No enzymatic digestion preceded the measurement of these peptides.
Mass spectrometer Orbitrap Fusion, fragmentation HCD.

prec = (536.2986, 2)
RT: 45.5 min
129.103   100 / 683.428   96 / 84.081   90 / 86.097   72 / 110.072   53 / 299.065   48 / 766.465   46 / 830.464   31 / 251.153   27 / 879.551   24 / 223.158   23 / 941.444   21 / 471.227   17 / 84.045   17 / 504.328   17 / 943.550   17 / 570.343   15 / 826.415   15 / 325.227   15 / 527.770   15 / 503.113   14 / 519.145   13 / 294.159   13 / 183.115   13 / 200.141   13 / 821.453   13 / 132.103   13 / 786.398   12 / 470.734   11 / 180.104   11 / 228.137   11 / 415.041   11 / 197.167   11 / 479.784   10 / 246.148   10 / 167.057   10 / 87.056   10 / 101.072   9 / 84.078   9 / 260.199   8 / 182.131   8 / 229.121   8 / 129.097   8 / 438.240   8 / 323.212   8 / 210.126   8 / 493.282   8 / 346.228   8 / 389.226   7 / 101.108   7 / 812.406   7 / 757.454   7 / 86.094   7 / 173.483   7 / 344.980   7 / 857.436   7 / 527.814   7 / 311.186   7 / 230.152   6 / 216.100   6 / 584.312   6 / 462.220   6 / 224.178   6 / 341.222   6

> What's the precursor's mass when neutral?
The m/z less the proton mass (1.00728), all multiplied by 2, is 1070.583 Da.

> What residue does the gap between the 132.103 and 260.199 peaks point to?
The gap is 128.096, which matches lysine (K), residue mass 128.095.

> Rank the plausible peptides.
HLIEM(+15.99)ATKL
Posterior probability: 99%

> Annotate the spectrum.
132.103  y1
260.199  y2
821.453  y7
251.153  b2
493.282  b4
812.406  b7
757.454  y7-CH4SO
346.228  b3-H2O
223.158  a2
84.045  immonium E-H2O
84.081  immonium K-NH3
86.097  immonium L/I
101.108  immonium K
110.072  immonium H

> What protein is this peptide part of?
Unconventional myosin-Ib (MYO1B, O43795), residues 1069 to 1077.

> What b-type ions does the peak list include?
b2, b4 and b7.

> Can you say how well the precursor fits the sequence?
Theory gives m/z 536.2970; the error is then +3.0 ppm.